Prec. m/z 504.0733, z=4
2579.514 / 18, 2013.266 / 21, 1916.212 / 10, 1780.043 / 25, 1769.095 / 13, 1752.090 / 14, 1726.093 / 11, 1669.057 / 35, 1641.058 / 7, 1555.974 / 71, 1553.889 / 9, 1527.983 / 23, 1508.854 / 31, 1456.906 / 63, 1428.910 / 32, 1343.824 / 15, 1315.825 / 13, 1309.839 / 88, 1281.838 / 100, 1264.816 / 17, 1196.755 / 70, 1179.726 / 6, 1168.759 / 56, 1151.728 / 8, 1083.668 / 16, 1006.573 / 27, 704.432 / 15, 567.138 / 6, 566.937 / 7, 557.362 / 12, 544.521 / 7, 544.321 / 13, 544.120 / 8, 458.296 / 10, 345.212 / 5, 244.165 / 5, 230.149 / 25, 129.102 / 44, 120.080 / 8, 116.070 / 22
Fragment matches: y1 116.070 | y2 244.165 | y3 345.212 | y4 458.296 | y5 557.362 | y6 704.432 | b9 1083.668 | b10 1196.755 | b11 1309.839 | b12 1456.906 | b13 1555.974 | b14 1669.057 | b2-NH3²⁺ 120.080 | b10-NH3 1179.726 | b15-H2O 1752.090 | a10 1168.759 | a11 1281.838 | a12 1428.910 | a13 1527.983 | a14 1641.058 | prec 2013.266 | int(TK) 230.149
Proposed peptide: RVTIRKSKNILFVITKP (99%)
Theoretical neutral mass: 2012.2623 Da
Mass error: +0.9 ppm
Bond coverage: 8 of 16
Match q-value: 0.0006
Species: Bos taurus
Residues the ladder does not order: R1-N9

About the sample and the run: Organism of origin: Bos taurus. The peptides under study were measured in the absence of a protease digestion step.